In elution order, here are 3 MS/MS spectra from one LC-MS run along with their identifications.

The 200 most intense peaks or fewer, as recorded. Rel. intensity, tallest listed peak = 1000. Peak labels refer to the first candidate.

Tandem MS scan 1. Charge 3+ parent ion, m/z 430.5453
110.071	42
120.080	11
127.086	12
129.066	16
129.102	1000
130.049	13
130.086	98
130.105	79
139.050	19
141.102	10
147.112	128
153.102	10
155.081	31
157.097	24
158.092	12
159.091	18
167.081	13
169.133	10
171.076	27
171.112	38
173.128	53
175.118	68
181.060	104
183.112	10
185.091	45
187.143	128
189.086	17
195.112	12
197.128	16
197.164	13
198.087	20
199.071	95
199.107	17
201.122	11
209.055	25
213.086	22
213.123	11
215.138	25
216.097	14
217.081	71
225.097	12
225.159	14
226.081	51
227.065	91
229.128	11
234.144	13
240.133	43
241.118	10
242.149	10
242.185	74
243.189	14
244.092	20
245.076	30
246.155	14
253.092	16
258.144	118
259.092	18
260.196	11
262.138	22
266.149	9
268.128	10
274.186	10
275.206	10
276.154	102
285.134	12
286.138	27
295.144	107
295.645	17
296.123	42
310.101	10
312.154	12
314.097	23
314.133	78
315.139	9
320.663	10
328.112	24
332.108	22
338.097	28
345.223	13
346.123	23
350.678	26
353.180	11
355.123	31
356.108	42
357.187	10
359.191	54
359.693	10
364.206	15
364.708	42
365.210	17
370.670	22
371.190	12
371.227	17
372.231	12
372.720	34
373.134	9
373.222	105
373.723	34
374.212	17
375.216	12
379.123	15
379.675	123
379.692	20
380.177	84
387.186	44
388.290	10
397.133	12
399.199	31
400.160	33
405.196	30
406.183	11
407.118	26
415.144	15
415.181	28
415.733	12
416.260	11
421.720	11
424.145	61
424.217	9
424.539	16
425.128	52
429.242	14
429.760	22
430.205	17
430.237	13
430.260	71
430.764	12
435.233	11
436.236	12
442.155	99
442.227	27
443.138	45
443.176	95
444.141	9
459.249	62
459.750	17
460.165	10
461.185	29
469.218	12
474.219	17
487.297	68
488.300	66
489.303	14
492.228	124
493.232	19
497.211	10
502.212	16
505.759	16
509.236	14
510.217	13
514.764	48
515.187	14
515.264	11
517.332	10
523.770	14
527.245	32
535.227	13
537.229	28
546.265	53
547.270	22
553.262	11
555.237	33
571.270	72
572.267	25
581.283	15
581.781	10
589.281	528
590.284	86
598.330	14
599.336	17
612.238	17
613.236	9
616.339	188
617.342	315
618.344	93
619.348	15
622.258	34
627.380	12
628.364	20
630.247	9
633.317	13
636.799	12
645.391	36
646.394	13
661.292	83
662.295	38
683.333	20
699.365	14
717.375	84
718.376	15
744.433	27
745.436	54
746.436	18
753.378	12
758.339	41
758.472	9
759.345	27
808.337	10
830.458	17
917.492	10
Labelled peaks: y1 (147.112); y2 (276.154); y3 (405.196); y4 (492.228); y5 (589.281); y5^2+ (295.144); y6 (717.375); y6^2+ (359.191); y7 (830.458); y7^2+ (415.733); y8 (917.492); y8^2+ (459.249); y9^2+ (523.770); y10^2+ (581.283); b2 (244.092); b3 (373.134); b4 (460.165); y1-H2O (129.102); y1-NH3 (130.086); y2-H2O (258.144); y3-H2O (387.186); y4-H2O (474.219); y5-H2O (571.270); y5-H2O^2+ (286.138); y6-H2O (699.365); y6-NH3^2+ (350.678); y9-H2O^2+ (514.764); b2-H2O (226.081); b2-NH3 (227.065); b3-H2O (355.123); b3-NH3 (356.108); b4-H2O (442.155); b4-NH3 (443.138); b5-H2O (555.237); b6-H2O (683.333); a2 (216.097); precursor-H2O^3+ (424.539); internal-PSE-H2O (296.123); internal-DES-H2O (314.097); internal-PSE (314.133); internal-SEE-H2O (328.112); internal-DES (332.108); internal-SEE (346.123); internal-KPSE (442.227); internal-PSEE (443.176); y1-H2O isotope (130.105); y5^2+ isotope (295.645); internal-PSE isotope (315.139); y6^2+ isotope (359.693); b4-NH3 isotope (444.141); y8^2+ isotope (459.750); y4 isotope (493.232); y9-H2O^2+ isotope (515.264); y10^2+ isotope (581.781); y5 isotope (590.284); y6 isotope (718.376)
Top hit: QDESLKPSEEK - almost certain, 99%
Modified residues: none
Protein's organism: Homo sapiens

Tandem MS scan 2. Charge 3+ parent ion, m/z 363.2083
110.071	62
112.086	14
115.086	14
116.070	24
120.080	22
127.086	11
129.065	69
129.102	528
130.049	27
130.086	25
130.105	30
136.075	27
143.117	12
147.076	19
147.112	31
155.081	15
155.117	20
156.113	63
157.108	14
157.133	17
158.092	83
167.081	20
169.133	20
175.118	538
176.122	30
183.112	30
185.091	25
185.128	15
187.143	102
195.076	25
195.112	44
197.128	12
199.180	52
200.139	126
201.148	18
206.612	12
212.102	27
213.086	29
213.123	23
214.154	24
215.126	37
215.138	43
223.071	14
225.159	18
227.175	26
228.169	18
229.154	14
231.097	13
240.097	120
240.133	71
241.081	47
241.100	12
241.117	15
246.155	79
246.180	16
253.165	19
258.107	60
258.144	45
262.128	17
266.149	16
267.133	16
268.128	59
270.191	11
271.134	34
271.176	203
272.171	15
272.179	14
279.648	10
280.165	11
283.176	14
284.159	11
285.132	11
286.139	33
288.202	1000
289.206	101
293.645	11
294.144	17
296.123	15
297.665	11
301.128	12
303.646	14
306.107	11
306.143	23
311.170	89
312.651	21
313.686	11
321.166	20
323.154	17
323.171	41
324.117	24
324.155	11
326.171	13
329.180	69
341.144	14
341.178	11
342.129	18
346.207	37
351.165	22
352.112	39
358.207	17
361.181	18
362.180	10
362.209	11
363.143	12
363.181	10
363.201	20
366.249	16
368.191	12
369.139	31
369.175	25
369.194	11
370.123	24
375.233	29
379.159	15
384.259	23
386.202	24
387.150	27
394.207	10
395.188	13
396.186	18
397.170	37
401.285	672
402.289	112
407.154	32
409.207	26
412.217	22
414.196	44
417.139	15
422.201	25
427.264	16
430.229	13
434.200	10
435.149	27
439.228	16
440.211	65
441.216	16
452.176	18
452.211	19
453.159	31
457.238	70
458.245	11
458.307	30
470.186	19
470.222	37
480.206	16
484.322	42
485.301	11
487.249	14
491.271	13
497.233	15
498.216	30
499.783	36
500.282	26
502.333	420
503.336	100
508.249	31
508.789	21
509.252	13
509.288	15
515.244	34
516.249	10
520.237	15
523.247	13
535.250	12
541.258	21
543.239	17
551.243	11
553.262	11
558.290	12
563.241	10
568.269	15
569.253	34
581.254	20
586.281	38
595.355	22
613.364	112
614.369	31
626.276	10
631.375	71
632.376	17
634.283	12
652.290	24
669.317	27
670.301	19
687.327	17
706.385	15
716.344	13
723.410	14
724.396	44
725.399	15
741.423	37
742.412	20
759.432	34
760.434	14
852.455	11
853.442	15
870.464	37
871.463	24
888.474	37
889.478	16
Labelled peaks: y1 (175.118); y2 (288.202); y3 (401.285); y3^2+ (201.148); y4 (502.333); y5 (631.375); y6 (759.432); y7 (888.474); y8^2+ (508.789); b2 (200.139); b3 (329.180); b4 (457.238); b5 (586.281); b5^2+ (293.645); b6 (687.327); y1-H2O (157.108); y1-NH3 (158.092); y2-H2O (270.191); y2-NH3 (271.176); y3-NH3 (384.259); y4-H2O (484.322); y5-H2O (613.364); y6-H2O (741.423); y6-NH3 (742.412); y7-H2O (870.464); y8-H2O^2+ (499.783); b2-NH3 (183.112); b3-H2O (311.170); b4-H2O (439.228); b4-NH3 (440.211); b5-H2O (568.269); b5-NH3 (569.253); b5-NH3^2+ (285.132); b6-H2O (669.317); b6-NH3 (670.301); internal-TI-CO (187.143); internal-TI-H2O (197.128); internal-IL-CO (199.180); internal-ET-H2O (213.086); internal-TI (215.138); internal-IL (227.175); internal-ET (231.097); internal-EQ-H2O (240.097); internal-KE-H2O (240.133); internal-EQ (258.107); internal-KE (258.144); internal-KEQ-H2O (368.191); internal-EQE-H2O (369.139); internal-KEQ (386.202); internal-EQE (387.150); internal-KEQE (515.244); Imm-R-NH3 (112.086); y1 isotope (176.122); internal-EQ-H2O isotope (241.100); y2-NH3 isotope (272.179); y2 isotope (289.206); y3 isotope (402.289); b4-NH3 isotope (441.216); b4 isotope (458.245); y8-H2O^2+ isotope (500.282); y4 isotope (503.336); y8^2+ isotope (509.288); internal-KEQE isotope (516.249); y5-H2O isotope (614.369); y5 isotope (632.376); y6 isotope (760.434); y7-H2O isotope (871.463); y7 isotope (889.478)
Top hit: AKEQETILR - almost certain, 99%
Modified residues: none
Protein's organism: Homo sapiens

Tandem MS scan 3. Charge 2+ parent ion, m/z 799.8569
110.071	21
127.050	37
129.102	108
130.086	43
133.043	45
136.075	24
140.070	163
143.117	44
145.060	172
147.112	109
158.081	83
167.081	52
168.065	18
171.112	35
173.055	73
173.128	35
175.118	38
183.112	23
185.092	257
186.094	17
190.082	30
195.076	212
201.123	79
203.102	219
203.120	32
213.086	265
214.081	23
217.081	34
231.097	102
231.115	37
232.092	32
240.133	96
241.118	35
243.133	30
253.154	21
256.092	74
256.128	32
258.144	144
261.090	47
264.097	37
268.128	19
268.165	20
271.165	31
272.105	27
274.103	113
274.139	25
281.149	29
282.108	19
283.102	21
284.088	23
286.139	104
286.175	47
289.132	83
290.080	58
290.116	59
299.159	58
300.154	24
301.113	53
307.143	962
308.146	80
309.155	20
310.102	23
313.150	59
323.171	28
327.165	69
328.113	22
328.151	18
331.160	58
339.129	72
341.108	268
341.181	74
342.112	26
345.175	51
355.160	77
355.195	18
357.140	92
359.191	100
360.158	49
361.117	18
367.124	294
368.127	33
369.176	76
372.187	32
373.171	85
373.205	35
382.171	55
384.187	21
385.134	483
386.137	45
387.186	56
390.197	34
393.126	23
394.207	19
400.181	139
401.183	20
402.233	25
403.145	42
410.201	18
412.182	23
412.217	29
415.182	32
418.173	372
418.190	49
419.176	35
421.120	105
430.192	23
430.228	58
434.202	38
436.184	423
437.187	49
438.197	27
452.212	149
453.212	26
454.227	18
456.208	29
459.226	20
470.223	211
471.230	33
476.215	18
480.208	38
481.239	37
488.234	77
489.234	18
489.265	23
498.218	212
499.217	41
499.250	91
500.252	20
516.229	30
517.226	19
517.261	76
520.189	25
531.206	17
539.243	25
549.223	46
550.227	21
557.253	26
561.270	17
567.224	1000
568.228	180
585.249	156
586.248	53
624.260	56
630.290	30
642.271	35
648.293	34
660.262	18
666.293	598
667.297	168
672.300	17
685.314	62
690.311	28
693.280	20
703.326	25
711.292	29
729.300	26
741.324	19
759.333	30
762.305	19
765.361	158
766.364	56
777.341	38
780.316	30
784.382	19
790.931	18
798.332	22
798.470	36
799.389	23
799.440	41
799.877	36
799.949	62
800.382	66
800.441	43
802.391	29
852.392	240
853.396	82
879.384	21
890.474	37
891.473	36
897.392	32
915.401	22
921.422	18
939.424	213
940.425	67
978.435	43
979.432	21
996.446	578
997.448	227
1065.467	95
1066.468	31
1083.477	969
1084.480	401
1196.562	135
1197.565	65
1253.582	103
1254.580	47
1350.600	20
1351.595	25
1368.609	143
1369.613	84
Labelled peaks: y1 (147.112); y2 (307.143); y3 (436.184); y4 (567.224); y5 (666.293); y6 (765.361); y7 (852.392); y8 (939.424); y9 (996.446); y10 (1083.477); y11 (1196.562); y12 (1253.582); y13 (1368.609); b2 (231.097); b4 (403.145); b5 (516.229); y1-H2O (129.102); y1-NH3 (130.086); y2-H2O (289.132); y2-NH3 (290.116); y3-H2O (418.173); y7-NH3^2+ (418.190); y8-H2O (921.422); y9-H2O (978.435); y10-H2O (1065.467); y13-H2O (1350.600); b2-H2O (213.086); b3-H2O (328.113); b4-H2O (385.134); b5-H2O (498.218); b6-H2O (585.249); b7-H2O (642.271); b8-H2O (729.300); b10-H2O (915.401); a2 (203.102); a5 (488.234); internal-SG-H2O (127.050); internal-GL-CO (143.117); internal-SG (145.060); internal-GL (171.112); internal-N[+0.9840]G (173.055); internal-LS-CO (173.128); internal-LS-H2O (183.112); internal-LS (201.123); internal-VM-CO (203.120); internal-SGS-H2O (214.081); internal-TN[+0.9840] (217.081); internal-VM (231.115); internal-SGS (232.092); internal-GLS-H2O (240.133); internal-TN[+0.9840]G-H2O (256.092); internal-SSV-H2O (256.128); internal-GLS (258.144); internal-ME (261.090); internal-SVV-H2O (268.165); internal-TN[+0.9840]G (274.103); internal-SSV (274.139); internal-N[+0.9840]GL (286.139); internal-SVV (286.175); internal-EC[+57.0215] (290.080); internal-GSSV (331.160); internal-LSGS (345.175); internal-VME (360.158); internal-N[+0.9840]GLS (373.171); internal-SSVV (373.205); internal-TN[+0.9840]GL (387.186); internal-MEC[+57.0215] (421.120); internal-VVME (459.226); internal-VMEC[+57.0215] (520.189); Imm-C(cam) (133.043); y2 isotope (308.146); b4-H2O isotope (386.137); y3-H2O isotope (419.176); y3 isotope (437.187); a5 isotope (489.234); b5-H2O isotope (499.217); y4 isotope (568.228); b6-H2O isotope (586.248); y5 isotope (667.297); y6 isotope (766.364); y7 isotope (853.396); y8 isotope (940.425); y9-H2O isotope (979.432); y9 isotope (997.448); y10-H2O isotope (1066.468); y10 isotope (1084.480); y11 isotope (1197.565); y12 isotope (1254.580); y13-H2O isotope (1351.595); y13 isotope (1369.613)
Top hit: ETN[+0.9840]GLSGSSVVMEC[+57.0215]K - almost certain, 99%
Modified residues: deamidation on N3 and carbamidomethylation on C14
Protein's organism: Homo sapiens

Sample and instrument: Material from Homo sapiens was analysed. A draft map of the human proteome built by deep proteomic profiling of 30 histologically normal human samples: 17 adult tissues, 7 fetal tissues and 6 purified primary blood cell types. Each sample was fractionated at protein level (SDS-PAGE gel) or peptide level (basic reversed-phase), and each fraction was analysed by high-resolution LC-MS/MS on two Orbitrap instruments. Sample details: clinical group: histologically normal; time: adult; material: heart; extract: SDS-PAGE gel protein fractionation; method: gel fractionation, LTQ Orbitrap Elite; fraction: 04. Cleavage enzyme: trypsin. The method of fragmentation was HCD.